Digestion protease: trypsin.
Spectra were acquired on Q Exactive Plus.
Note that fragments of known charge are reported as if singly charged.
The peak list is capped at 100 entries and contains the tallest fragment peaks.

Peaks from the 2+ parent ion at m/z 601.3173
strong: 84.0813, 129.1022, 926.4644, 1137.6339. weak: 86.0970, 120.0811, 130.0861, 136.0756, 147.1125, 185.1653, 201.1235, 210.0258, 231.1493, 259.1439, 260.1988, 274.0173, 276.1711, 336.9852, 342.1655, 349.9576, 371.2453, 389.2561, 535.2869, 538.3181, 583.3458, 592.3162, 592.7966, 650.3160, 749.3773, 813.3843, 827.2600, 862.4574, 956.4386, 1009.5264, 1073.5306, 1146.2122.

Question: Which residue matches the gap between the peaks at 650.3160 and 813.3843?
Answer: Observed difference: 163.0683. Matching residue: tyrosine (Y). Residue mass: 163.0633.

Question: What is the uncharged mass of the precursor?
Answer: 1200.620 Da. Working: subtract the proton mass 1.00728 from the m/z, then multiply by 2.

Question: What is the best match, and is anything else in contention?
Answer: {"KFIYDAM[Oxidation]AVK": 0.99}

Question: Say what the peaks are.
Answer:
mz,ion
84.0813,Imm-K-NH3
86.0970,Imm-L/I
120.0811,Imm-F
129.1022,y1-H2O
130.0861,y1-NH3
136.0756,Imm-Y
147.1125,y1
259.1439,b2-NH3
276.1711,b2
371.2453,b3-H2O
389.2561,b3
535.2869,y5
592.3162,prec-H2O++
592.7966,prec-NH3++
650.3160,y6
749.3773,y7-CH4SO
813.3843,y7
926.4644,y8
956.4386,b8
1009.5264,y9-CH4SO
1073.5306,y9

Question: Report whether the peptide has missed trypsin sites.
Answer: 1, C-terminal to K1.

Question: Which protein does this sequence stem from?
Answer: Peptidase M1 membrane alanine aminopeptidase domain-containing protein (SAMN05444388_101130, A0A1M5FVS1), residues 330 to 339; the same sequence is also encoded elsewhere (other genes: 1).

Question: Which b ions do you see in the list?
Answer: b2, b3 and b8.